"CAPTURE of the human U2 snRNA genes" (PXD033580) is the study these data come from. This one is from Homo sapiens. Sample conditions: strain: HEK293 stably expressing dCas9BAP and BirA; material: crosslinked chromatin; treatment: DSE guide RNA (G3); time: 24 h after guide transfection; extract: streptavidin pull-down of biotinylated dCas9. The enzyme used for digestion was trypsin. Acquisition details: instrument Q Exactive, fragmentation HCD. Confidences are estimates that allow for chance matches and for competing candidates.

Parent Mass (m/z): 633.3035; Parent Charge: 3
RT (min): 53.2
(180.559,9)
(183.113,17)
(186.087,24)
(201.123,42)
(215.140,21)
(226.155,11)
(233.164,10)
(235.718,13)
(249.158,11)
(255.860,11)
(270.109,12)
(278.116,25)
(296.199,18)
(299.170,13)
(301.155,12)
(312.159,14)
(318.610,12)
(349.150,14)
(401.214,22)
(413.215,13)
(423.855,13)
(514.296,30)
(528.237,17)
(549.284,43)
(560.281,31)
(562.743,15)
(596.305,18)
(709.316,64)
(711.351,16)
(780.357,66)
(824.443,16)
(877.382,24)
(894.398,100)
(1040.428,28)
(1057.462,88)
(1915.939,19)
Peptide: LSLDGQNIYNAC(+57.02)C(+57.02)TLR
Est. probability: 0.90
PTMs: carbamidomethylation on C12 and carbamidomethylation on C13
Formula: C78H128N24O27S2
Monoisotopic mass: 1896.8822 Da
Share of listed intensity explained: 64%
Cleavages seen: 6 of 15
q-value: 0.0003
Organism: Homo sapiens
Neutral mass: 1896.889 Da
Order not shown by the fragments: L1-S2, L3-I8, C13-R16
Fragment annotation: 549.284 is y4; 709.316 is y5; 780.357 is y6; 894.398 is y7; 1057.462 is y8; 201.123 is b2; 1040.428 is y8-NH3; 183.113 is b2-H2O; 296.199 is b3-H2O; 596.305 is b6-H2O; 186.087 is internal GQ; 215.140 is internal TL; 278.116 is internal YN; 349.150 is internal YNA; 413.215 is internal GQNI